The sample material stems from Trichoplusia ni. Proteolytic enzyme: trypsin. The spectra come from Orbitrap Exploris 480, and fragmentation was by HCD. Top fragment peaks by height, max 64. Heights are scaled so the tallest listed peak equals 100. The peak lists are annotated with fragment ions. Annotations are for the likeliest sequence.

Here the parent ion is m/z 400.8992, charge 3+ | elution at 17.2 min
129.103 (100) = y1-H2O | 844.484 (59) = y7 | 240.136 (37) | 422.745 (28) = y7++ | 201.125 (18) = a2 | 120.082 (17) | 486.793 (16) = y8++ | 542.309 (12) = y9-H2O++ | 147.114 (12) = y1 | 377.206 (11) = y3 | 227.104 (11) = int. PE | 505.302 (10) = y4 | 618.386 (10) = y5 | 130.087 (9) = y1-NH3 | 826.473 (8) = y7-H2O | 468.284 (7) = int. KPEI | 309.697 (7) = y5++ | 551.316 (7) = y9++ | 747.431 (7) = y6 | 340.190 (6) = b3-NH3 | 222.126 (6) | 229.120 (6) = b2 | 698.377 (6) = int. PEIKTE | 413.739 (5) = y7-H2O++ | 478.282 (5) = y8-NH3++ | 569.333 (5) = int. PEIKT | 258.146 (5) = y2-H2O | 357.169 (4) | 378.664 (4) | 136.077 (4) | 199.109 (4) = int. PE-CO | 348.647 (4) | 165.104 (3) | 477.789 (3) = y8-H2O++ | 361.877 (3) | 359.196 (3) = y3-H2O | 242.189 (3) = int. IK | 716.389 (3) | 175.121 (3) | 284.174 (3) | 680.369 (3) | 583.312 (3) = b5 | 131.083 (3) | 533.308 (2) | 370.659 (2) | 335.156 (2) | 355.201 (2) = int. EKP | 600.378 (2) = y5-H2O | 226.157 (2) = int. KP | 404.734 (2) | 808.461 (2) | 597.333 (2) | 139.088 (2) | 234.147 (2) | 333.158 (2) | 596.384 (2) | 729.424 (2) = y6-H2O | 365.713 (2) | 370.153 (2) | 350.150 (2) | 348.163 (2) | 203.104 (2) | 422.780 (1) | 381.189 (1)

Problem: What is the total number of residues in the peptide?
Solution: Residues: 10.

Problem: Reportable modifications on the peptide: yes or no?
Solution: No, there is none to report.

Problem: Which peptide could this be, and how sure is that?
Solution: VEKPEIKTEK - very high, 99%